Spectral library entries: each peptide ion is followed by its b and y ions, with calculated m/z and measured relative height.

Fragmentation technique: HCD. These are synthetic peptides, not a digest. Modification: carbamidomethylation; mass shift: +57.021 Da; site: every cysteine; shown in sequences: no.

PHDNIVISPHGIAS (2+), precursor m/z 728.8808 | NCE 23
picco 235.12: 23 b2+
picco 555.79: 15 b10++
picco 577.27: 23 b5+
picco 581.30: 23 y6+
picco 584.30: 31 b11++
picco 640.84: 77 b12++
picco 668.34: 46 y7+
picco 676.36: 100 b13++
picco 680.35: 23 y13++
picco 781.42: 15 y8+
picco 789.43: 38 b7+
picco 876.46: 15 b8+
picco 880.49: 23 y9+
picco 1222.64: 15 y12+

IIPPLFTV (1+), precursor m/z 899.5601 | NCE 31
picco 227.18: 2 b2+
picco 366.20: 1 y3+
picco 576.34: 6 y5+
picco 673.39: 100 y6+
picco 681.43: 2 b6+

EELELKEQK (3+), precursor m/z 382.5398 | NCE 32
picco 147.11: 71 y1+
picco 259.09: 12 b2+
picco 266.66: 22 y4++
picco 275.17: 53 y2+
picco 323.20: 64 y5++
picco 372.18: 2 b3+
picco 387.72: 22 y6++
picco 404.21: 64 y3+
picco 444.26: 39 y7++
picco 532.31: 100 y4+
picco 645.39: 90 y5+
picco 742.40: 3 b6+
picco 774.44: 49 y6+

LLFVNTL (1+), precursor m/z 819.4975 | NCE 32
picco 132.10: 1 y1+
picco 227.18: 100 b2+
picco 233.15: 10 y2+
picco 347.19: 9 y3+
picco 374.24: 82 b3+
picco 446.26: 2 y4+
picco 473.31: 9 b4+
picco 587.36: 2 b5+
picco 593.33: 2 y5+
picco 688.40: 3 b6+

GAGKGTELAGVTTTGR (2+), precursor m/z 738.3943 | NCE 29
picco 129.07: 1 b2+
picco 175.12: 2 y1+
picco 232.14: 5 y2+
picco 314.18: 13 b4+
picco 333.19: 5 y3+
picco 371.20: 14 b5+
picco 434.24: 8 y4+
picco 472.25: 12 b6+
picco 535.28: 28 y5+
picco 601.29: 15 b7+
picco 634.35: 6 y6+
picco 645.85: 28 y13++
picco 674.36: 39 y14++
picco 691.37: 54 y7+
picco 709.88: 5 y15++
picco 714.38: 19 b8+
picco 762.41: 57 y8+
picco 785.42: 21 b9+
picco 842.44: 4 b10+
picco 875.49: 39 y9+
picco 941.51: 11 b11+
picco 1004.54: 22 y10+
picco 1042.55: 4 b12+
picco 1105.58: 26 y11+
picco 1162.61: 100 y12+

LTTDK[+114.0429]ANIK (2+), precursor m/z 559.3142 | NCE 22
picco 147.11: 16 y1+
picco 215.14: 54 b2+
picco 260.20: 7 y2+
picco 374.24: 10 y3+
picco 431.21: 11 b4+
picco 445.28: 16 y4+
picco 452.25: 91 y7++
picco 502.77: 57 y8++
picco 673.35: 8 b5+
picco 687.41: 21 y5+
picco 744.39: 8 b6+
picco 802.44: 24 y6+
picco 858.43: 7 b7+
picco 903.49: 100 y7+
picco 971.52: 17 b8+
picco 1004.54: 16 y8+

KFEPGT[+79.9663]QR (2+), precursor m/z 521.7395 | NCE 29
picco 175.12: 18 y1+
picco 276.17: 24 b2+
picco 303.18: 71 y2+
picco 405.21: 73 b3+
picco 638.27: 100 y5+
picco 767.31: 20 y6+
picco 914.38: 41 y7+

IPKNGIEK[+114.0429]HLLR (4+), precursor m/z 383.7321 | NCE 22
picco 390.75: 2 y5++
picco 401.29: 1 y3+
picco 441.26: 3 y10+++
picco 455.27: 2 y6++
picco 473.61: 100 y11+++
picco 538.35: 1 y4+
picco 540.32: 2 y8++
picco 597.34: 8 y9++
picco 661.39: 3 y10++

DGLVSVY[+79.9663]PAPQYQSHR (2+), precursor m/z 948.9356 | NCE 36
picco 175.12: 12 y1+
picco 286.14: 27 b3+
picco 312.18: 3 y2+
picco 385.21: 4 b4+
picco 399.21: 7 y3+
picco 527.27: 5 y4+
picco 542.27: 8 y9++
picco 663.78: 3 y10++
picco 690.33: 8 y5+
picco 818.39: 2 y6+
picco 915.44: 48 y7+
picco 986.48: 9 y8+
picco 1083.53: 100 y9+
picco 1326.56: 19 y10+
picco 1512.66: 9 y12+

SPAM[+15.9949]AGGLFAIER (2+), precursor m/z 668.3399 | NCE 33
picco 175.12: 21 y1+
picco 185.09: 43 b2+
picco 256.13: 50 b3+
picco 304.16: 12 y2+
picco 403.16: 31 b4+
picco 417.25: 7 y3+
picco 474.20: 10 b5+
picco 488.28: 16 y4+
picco 531.22: 2 b6+
picco 540.78: 5 y10++
picco 576.30: 2 y11++
picco 588.24: 2 b7+
picco 624.82: 27 y12++
picco 635.35: 26 y5+
picco 701.33: 3 b8+
picco 748.44: 9 y6+
picco 805.46: 26 y7+
picco 848.40: 1 b9+
picco 862.48: 93 y8+
picco 919.43: 2 b10+
picco 933.52: 100 y9+
picco 1080.55: 23 y10+
picco 1151.59: 19 y11+